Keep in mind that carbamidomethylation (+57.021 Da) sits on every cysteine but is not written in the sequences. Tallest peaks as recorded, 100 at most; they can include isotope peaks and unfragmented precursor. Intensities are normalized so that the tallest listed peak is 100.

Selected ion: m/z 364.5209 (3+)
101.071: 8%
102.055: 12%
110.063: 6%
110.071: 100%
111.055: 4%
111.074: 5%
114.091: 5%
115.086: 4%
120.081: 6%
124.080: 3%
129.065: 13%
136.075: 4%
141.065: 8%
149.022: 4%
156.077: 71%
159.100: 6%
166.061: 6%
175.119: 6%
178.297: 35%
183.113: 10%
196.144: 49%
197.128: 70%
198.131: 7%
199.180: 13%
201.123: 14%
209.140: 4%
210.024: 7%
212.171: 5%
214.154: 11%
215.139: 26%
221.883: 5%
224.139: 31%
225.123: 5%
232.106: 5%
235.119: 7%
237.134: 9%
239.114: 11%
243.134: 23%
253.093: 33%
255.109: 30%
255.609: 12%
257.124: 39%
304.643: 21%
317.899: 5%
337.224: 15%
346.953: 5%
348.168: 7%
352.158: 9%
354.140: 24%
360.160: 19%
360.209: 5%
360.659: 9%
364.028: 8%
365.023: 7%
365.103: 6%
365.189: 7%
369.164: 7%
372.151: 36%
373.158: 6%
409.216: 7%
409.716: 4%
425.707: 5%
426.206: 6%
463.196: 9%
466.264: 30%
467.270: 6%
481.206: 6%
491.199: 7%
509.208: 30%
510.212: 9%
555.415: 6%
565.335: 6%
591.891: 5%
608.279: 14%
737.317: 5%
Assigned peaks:
156.077,y1 +H
257.124,y2 +T
129.065,y2 2+
372.151,y3 +D
509.208,y4 +H
255.109,y4 2+
608.279,y5 +V
304.643,y5 2+
737.317,y6 +E
369.164,y6 2+
425.707,y7 2+ +L
239.114,y2-H2O
354.140,y3-H2O
491.199,y4-H2O
360.160,y6-H2O 2+
224.139,b2-H2O
225.123,b2-NH3
337.224,b3-H2O
466.264,b4-H2O
565.335,b5-H2O
409.216,b7-H2O 2+
101.071,a1
214.154,a2
209.140,VH-CO internal
215.139,LE-CO internal
237.134,VH internal
243.134,LE internal
253.093,HD internal
352.158,VHD internal
481.206,EVHD internal
102.055,immonium E
110.071,immonium H
111.074,immonium H isotope
255.609,y4 2+ isotope
360.659,y6-H2O 2+ isotope
373.158,y3 isotope
409.716,b7-H2O 2+ isotope
426.206,y7 2+ isotope
467.270,b4-H2O isotope
510.212,y4 isotope
Suggested sequence: QLLEVHDTH [0.99]
Precursor error: +0.1 ppm
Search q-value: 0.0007
Protein match: Keratin, type I cytoskeletal 19 (krt19.S, A0A8J0TY67)
Location: 426-434
Organism: Xenopus laevis
Observed mass: 1090.541 Da
Order not shown by the fragments: Q1-L2

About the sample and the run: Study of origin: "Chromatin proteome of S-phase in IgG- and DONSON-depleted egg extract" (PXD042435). Sample: Xenopus laevis. The protein sample was treated with trypsin for digestion. Spectra from Orbitrap Fusion Lumos.